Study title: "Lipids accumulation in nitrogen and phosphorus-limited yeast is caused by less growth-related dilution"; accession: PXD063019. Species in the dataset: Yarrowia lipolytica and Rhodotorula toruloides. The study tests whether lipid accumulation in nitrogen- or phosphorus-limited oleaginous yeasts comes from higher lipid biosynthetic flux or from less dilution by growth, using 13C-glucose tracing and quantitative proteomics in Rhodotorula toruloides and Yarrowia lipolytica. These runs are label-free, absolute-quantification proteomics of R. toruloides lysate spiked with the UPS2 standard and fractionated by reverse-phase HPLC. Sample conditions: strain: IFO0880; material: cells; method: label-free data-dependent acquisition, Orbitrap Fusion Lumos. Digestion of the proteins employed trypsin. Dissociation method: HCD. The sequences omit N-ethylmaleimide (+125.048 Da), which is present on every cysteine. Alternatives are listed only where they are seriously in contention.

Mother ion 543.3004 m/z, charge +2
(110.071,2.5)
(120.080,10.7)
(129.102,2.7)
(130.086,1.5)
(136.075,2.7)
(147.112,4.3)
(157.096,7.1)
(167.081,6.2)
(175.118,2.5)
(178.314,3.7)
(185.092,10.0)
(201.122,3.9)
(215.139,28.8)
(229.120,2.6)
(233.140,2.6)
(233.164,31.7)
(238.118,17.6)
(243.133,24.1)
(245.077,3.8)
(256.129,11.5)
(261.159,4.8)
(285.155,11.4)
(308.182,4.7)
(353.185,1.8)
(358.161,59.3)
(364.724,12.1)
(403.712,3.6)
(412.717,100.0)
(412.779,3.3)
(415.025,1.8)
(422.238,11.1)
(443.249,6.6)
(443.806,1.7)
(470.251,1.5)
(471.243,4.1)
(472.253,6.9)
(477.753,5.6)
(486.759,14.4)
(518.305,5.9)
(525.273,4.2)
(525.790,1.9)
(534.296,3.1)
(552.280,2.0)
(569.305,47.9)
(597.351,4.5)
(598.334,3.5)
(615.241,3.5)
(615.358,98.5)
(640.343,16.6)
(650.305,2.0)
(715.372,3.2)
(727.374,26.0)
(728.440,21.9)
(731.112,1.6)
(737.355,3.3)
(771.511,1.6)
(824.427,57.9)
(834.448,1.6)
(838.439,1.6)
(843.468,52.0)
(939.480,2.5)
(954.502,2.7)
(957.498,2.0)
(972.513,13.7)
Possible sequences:
1. LEDLPGRGTK (confident, 99%)
Calculated monoisotopic mass: 1084.5877 Da; Precursor error: -1.3 ppm; Bond coverage: 7 of 9; Observed mass: 1084.586 Da
Fragment annotation: y1+ +K at 147.11; y5+ at 518.31; y6+ +P at 615.36; y6++ at 308.18; y7+ +L at 728.44; y7++ at 364.72; y8+ +D at 843.47; y8++ at 422.24; y9+ +E at 972.51; y9++ at 486.76; b2+ +LE at 243.13; b3+ +D at 358.16; b4+ +L at 471.24; b8+ at 838.44; b9+ +T at 939.48; b9++ at 470.25; y1-H2O+ at 129.10; y1-NH3+ at 130.09; y6-H2O+ at 597.35; y6-NH3+ at 598.33; y9-H2O+ at 954.50; y9-H2O++ at 477.75; a2+ at 215.14; a4+ at 443.25; precursor-H2O++ at 534.30; internal-DL-CO at 201.12; internal-DL at 229.12; internal-ED at 245.08